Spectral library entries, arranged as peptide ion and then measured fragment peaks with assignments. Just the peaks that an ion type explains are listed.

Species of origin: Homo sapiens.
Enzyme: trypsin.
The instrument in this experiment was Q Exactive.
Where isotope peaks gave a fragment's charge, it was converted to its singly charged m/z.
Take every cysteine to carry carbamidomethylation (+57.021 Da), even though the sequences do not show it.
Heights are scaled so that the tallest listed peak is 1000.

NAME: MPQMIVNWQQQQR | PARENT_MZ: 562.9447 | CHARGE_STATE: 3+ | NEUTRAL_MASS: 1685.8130
101.071=119 imm. Q
104.053=120 imm. M
159.091=869 imm. W
175.119=162 y1
226.118=124 internal-PQ
286.148=48 y2-NH3
303.178=118 y2
357.157=265 b3
431.235=244 y3
470.242=125 internal-PQMI
488.198=219 b4
541.285=52 y4-H2O
542.268=185 y4-NH3
559.294=1000 y4
569.312=88 internal-PQMIV
573.287=107 a5
601.282=366 b5
670.325=322 y5-NH3
687.352=505 y5
700.349=204 b6
814.392=353 b7
873.430=138 y6
987.472=66 y7
1313.643=53 y10-NH3
1538.748=303 y12-NH3
Match probability: 98%